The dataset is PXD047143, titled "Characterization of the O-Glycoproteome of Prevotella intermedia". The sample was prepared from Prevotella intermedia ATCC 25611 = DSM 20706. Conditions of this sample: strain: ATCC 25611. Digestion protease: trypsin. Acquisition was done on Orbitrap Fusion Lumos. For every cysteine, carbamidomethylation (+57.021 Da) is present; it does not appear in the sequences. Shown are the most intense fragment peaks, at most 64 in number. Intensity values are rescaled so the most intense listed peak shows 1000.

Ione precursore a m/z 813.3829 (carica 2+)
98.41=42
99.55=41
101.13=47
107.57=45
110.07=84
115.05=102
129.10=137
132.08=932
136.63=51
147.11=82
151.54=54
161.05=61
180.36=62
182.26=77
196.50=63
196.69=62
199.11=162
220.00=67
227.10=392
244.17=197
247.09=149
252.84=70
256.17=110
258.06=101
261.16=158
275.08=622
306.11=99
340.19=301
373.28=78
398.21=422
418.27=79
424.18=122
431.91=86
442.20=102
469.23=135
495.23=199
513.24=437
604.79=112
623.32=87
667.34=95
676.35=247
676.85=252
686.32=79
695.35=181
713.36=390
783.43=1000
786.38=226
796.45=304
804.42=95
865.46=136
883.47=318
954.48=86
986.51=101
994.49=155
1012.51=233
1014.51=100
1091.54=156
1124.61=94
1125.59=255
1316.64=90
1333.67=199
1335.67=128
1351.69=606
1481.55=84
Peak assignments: 147.11 is y1 | 261.16 is y2 | 398.21 is y3 | 513.24 is y4 | 713.36 is y6 | 883.47 is y8 | 1012.51 is y9 | 1125.59 is y10 | 1351.69 is y12 | 676.35 is y12^2 | 275.08 is b2 | 129.10 is y1-H2O | 495.23 is y4-H2O | 695.35 is y6-H2O | 865.46 is y8-H2O | 994.49 is y9-H2O | 1333.67 is y12-H2O | 667.34 is y12-H2O^2 | 258.06 is b2-NH3 | 247.09 is a2 | 199.11 is int PE-CO | 227.10 is int PE | 340.19 is int PEL | 469.23 is int PELE | 110.07 is Imm-H | 676.85 is y12^2+i
Top candidate: NCPELEGISLN(deam)HNK
Estimated probability: 99%
Molecular formula: C67H108N20O25S | Explained intensity: 54% | Order taken from the database: N1-C2, P3-E4, G7-I8, S9-L10